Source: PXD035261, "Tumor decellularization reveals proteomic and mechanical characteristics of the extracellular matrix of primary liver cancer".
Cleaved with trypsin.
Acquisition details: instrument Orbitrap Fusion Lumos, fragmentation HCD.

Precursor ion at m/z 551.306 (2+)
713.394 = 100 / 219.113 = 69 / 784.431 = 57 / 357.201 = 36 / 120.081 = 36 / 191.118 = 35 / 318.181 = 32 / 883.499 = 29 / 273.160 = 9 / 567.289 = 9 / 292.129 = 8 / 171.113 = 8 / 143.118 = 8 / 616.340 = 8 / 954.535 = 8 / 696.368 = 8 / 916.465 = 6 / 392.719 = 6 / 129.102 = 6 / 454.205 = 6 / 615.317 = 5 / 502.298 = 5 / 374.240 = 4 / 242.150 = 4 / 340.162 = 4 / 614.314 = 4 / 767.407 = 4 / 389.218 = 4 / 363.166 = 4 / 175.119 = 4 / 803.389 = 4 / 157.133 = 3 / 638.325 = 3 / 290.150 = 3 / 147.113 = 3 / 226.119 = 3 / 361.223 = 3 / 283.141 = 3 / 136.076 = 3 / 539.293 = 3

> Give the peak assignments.
y1 (147.113); y3 (374.240); y4 (502.298); y5 (616.340); y6 (713.394); y6(2+) (357.201); y7 (784.431); y7(2+) (392.719); y8 (883.499); y9 (954.535); b2 (219.113); b3 (318.181); b4 (389.218); y1-18 (129.102); y6-17 (696.368); y7-17 (767.407); a2 (191.118); a4 (361.223); internal AV-28 (143.118); internal AV (171.113); internal AVA (242.150); internal APN (283.141); internal PNQ (340.162); internal PNQN (454.205); internal PNQNL (567.289); imm F (120.081)

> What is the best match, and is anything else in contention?
FAVAPNQNLK, probability 0.99

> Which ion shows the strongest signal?
m/z 713.394 is labelled y6, which refers to the last 6 residues (PNQNLK), charge 1+.

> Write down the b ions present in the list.
b2, b3 and b4.

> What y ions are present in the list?
y1, y3, y4, y5, y6, y7, y8 and y9.

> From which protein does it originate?
Collagen alpha-2(VI) chain (COL6A2, P12110), residues 188 to 197.